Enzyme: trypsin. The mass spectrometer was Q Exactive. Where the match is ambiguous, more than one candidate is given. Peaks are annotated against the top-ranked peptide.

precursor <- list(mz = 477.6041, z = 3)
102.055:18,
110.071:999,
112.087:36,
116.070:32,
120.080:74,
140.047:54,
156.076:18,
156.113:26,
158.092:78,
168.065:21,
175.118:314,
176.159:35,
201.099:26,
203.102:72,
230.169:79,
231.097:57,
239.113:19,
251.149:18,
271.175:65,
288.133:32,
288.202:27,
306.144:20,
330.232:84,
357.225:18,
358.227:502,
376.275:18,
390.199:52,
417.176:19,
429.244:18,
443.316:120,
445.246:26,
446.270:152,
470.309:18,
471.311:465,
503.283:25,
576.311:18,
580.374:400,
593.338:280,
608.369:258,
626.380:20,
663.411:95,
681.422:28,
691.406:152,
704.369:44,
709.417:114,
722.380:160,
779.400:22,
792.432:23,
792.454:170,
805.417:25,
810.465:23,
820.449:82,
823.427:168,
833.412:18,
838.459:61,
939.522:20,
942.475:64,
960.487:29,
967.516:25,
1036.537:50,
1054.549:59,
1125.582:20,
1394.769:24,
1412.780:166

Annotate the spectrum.
175.118 -> y1, 288.202 -> y2, 446.270 -> y4, 593.338 -> y5, 722.380 -> y6, 823.427 -> y7, 960.487 -> y8, 358.227 -> b1, 471.311 -> b2, 608.369 -> b3, 709.417 -> b4, 838.459 -> b5, 158.092 -> y1-NH3, 271.175 -> y2-NH3, 429.244 -> y4-NH3, 576.311 -> y5-NH3, 704.369 -> y6-H2O, 805.417 -> y7-H2O, 942.475 -> y8-H2O, 691.406 -> b4-H2O, 820.449 -> b5-H2O, 967.516 -> b6-H2O, 1054.549 -> b7-H2O, 1125.582 -> b8-H2O, 330.232 -> a1, 443.316 -> a2, 580.374 -> a3, 681.422 -> a4, 810.465 -> a5, 203.102 -> internal TE-CO, 231.097 -> internal TE, 239.113 -> internal HT, 251.149 -> internal IH, 288.133 -> internal FSA-H2O, 306.144 -> internal FSA, 102.055 -> E immonium, 110.071 -> H immonium, 112.087 -> R-NH3 immonium, 120.080 -> F immonium, 230.169 -> tag ion

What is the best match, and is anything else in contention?
- [+229.1629]-QIHTEFSALR: 99%

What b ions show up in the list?
b1, b2, b3, b4 and b5.